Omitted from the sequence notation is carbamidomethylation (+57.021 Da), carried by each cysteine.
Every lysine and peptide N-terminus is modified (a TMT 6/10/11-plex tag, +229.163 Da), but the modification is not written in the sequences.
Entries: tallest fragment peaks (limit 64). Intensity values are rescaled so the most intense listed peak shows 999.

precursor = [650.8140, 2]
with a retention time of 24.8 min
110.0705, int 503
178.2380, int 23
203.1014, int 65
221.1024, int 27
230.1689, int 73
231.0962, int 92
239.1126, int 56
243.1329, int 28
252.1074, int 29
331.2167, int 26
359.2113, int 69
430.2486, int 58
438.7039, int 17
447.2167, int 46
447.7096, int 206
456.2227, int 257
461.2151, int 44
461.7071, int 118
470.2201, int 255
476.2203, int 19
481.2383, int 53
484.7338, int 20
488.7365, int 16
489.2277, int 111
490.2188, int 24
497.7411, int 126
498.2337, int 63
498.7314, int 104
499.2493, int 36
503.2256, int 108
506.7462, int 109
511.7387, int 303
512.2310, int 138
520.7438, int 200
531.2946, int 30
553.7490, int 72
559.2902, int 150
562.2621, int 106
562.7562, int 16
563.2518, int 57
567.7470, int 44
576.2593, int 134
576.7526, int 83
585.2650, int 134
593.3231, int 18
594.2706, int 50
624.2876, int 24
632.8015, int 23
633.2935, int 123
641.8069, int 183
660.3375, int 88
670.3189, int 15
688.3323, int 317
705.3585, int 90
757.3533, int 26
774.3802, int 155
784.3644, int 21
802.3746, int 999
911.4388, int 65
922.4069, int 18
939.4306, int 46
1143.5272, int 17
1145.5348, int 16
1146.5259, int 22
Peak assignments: y4 499.2493, b1 359.2113, b2 430.2486, b3 559.2902, b4 688.3323, b5 802.3746, b6 939.4306, b6^2+ 470.2201, b7^2+ 520.7438, b8^2+ 585.2650, y2-H2O 243.1329, y4-H2O 481.2383, b4-H2O 670.3189, b5-H2O 784.3644, b6-NH3 922.4069, b6-H2O^2+ 461.2151, b6-NH3^2+ 461.7071, b7-H2O^2+ 511.7387, b7-NH3^2+ 512.2310, b8-H2O^2+ 576.2593, b8-NH3^2+ 576.7526, a1 331.2167, a3 531.2946, a4 660.3375, a5 774.3802, a6 911.4388, precursor-H2O^2+ 641.8069, internal TE-CO 203.1014, internal HT-H2O 221.1024, internal TE 231.0962, internal HT 239.1126, internal NH 252.1074, imm H 110.0705, tag ion 230.1689
First choice: EAEENHTEL
Conf.: 0.99
Chemical formula: C51[13C]4H86N13[15N]O22
Mass error: -0.9 ppm
Intensity explained: 70%

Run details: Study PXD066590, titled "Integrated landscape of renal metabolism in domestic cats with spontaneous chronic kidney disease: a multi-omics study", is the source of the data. Species: Felis catus. The sample: material: kidney cortex. Protease used: trypsin. The measurements were made on Orbitrap Fusion Lumos.